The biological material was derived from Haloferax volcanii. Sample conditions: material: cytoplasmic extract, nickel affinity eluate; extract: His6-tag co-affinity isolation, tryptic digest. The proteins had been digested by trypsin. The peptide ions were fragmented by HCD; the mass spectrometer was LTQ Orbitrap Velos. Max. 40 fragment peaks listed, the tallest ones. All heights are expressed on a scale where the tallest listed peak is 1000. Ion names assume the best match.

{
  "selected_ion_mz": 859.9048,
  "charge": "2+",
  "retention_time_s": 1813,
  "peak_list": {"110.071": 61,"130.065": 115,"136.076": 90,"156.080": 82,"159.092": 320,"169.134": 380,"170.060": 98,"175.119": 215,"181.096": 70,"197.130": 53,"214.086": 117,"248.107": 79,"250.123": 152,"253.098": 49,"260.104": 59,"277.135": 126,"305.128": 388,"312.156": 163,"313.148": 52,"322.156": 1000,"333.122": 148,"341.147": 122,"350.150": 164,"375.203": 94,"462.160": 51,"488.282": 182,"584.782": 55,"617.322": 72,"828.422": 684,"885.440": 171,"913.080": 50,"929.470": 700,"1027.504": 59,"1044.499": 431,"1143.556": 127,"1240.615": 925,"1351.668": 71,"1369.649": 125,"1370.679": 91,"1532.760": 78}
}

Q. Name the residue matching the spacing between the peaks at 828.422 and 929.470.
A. The distance between the peaks is 101.048, which fits the residue mass of threonine (T), 101.048.

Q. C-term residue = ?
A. Arginine, i.e. R.

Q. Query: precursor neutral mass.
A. 1717.795 Da, obtained as 2 × (m/z − 1.00728).

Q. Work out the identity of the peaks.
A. 175.119 (y1 +R); 375.203 (y3 +AE); 488.282 (y4 +I); 617.322 (y5 +E); 828.422 (y7 +PN); 929.470 (y8 +T); 1044.499 (y9 +D); 1143.556 (y10 +V); 1240.615 (y11 +P); 1369.649 (y12 +E); 350.150 (b2 +WY); 322.156 (a2); 169.134 (internal PV-CO); 197.130 (internal PV); 312.156 (internal PVD); 313.148 (internal TPN); 341.147 (internal PNE); 136.076 (imm(Y)); 159.092 (imm(W))

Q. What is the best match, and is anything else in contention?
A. WYEPVDTPNEIAER (confidence 0.99)

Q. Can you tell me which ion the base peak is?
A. mz=322.156; ion=a2; description=the first 2 residues (WY), charge 1+, minus CO

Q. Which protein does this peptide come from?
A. Aldo/keto reductase (JK351_04475, A0A8T5CLV1), residues 222 to 235; the same sequence is also encoded elsewhere (other genes: 1).

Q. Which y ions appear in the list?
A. y1, y3, y4, y5, y7, y8, y9, y10, y11 and y12.